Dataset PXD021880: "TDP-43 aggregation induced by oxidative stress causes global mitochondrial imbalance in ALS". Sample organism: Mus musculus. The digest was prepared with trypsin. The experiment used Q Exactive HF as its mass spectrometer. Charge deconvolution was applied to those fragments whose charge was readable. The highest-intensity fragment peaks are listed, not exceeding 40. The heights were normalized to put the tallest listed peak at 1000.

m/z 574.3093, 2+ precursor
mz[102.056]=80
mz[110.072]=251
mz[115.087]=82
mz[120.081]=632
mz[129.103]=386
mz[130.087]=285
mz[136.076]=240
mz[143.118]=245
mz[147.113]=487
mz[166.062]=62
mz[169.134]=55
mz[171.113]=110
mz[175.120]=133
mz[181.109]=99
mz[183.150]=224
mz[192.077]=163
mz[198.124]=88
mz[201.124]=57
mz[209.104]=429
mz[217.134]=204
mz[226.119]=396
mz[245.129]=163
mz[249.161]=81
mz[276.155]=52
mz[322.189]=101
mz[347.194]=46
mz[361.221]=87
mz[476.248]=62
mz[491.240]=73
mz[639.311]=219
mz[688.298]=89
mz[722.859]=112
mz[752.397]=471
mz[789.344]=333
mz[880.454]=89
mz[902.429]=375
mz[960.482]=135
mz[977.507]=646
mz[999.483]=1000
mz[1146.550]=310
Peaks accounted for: {"175.12": "y1", "361.22": "y3", "476.25": "y4", "639.31": "y5", "752.40": "y6", "880.45": "y7", "977.51": "y8", "171.11": "b2", "960.48": "y8-17", "143.12": "a2", "136.08": "immonium Y"}
Sequence: AVPQLYDSVR - almost certain
Modifications: none | Theoretical neutral mass: 1146.6033 Da | Cleavages seen: 7 of 9 | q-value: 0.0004 | Protein: Zinc finger BED domain-containing protein 6 (Zbed6, D2EAC2) | Position in protein: 459-468